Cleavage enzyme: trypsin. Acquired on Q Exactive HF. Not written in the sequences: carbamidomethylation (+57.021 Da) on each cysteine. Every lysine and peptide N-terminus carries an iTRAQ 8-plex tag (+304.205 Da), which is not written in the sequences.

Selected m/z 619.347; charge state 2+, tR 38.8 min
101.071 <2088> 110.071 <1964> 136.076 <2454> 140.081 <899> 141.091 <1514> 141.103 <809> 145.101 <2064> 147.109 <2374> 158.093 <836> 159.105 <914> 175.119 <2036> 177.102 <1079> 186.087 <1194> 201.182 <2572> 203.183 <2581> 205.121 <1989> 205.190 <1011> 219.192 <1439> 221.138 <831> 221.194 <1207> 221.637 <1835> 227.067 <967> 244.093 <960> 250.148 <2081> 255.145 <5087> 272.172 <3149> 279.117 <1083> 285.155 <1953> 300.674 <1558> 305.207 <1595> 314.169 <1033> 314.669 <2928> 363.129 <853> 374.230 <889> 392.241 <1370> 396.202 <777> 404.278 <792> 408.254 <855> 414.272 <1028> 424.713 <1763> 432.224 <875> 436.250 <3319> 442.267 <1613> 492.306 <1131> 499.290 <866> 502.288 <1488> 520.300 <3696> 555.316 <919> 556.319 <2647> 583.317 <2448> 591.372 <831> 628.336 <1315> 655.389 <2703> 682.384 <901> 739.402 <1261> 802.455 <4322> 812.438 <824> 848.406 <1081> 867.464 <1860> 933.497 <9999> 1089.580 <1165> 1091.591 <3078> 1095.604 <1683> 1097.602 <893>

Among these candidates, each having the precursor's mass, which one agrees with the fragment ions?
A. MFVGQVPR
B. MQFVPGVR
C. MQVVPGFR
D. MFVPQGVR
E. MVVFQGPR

Selected: A, MFVGQVPR. Per candidate, the matched b and y ions number 11 for A, 3 for B, 3 for C, 7 for D and 4 for E.

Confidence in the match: 90%
Explained peaks: 101.071: immonium Q | 158.093: y1-NH3 | 175.119: y1 | 250.148: y4^2 | 255.145: y2-NH3 | 272.172: y2 | 285.155: int VGQ | 408.254: a1 | 432.224: int FVGQ | 436.250: b1 | 499.290: y4 | 555.316: a2 | 556.319: y5 | 583.317: b2 | 655.389: y6 | 682.384: b3 | 739.402: b4 | 802.455: y7 | 867.464: b5